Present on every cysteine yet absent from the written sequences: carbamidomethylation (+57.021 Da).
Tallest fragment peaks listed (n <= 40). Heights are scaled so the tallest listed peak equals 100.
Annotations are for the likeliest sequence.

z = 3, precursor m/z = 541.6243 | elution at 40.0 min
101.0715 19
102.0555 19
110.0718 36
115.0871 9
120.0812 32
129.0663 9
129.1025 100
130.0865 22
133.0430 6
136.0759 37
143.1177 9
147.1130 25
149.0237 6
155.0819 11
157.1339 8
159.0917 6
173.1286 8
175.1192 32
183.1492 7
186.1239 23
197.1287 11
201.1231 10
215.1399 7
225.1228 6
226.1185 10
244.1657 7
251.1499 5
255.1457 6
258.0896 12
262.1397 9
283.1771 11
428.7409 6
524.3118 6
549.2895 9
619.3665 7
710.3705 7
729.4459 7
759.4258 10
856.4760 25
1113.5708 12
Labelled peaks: y1 +K at 147.1130 | y2 +D at 262.1397 | y5 +TSV at 549.2895 | y7 +PI at 759.4258 | y8 +P at 856.4760 | y8(2+) at 428.7409 | y10 +PC at 1113.5708 | y1-H2O at 129.1025 | y1-NH3 at 130.0865 | C(cam) immonium at 133.0430
Best hit: GGLPGKPCPPITSVDK
How sure: strong, 90%
Molecular formula: C71H119N19O22S
Theoretical neutral mass: 1621.8498 Da
Precursor mass error: +0.8 ppm
Matched intensity: 37%
Backbone bonds with an ion: 6 of 15
Protein: Corneodesmosin (CDSN, Q15517)
Location: 276-291
Protein's organism: Homo sapiens
Residues the ladder does not order: G1-K6, P7-C8, P10-I11, T12-V14

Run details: This one is from Homo sapiens. PBMCs cultured untreated; cytoplasmic protein fraction isolated, digested and analysed by LC-MS/MS on a Q Exactive high-resolution mass spectrometer. Sample conditions: material: peripheral blood mononuclear cells; treatment: untreated control; extract: cytoplasmic proteins; method: LC-MS/MS, Q Exactive. These are HCD spectra.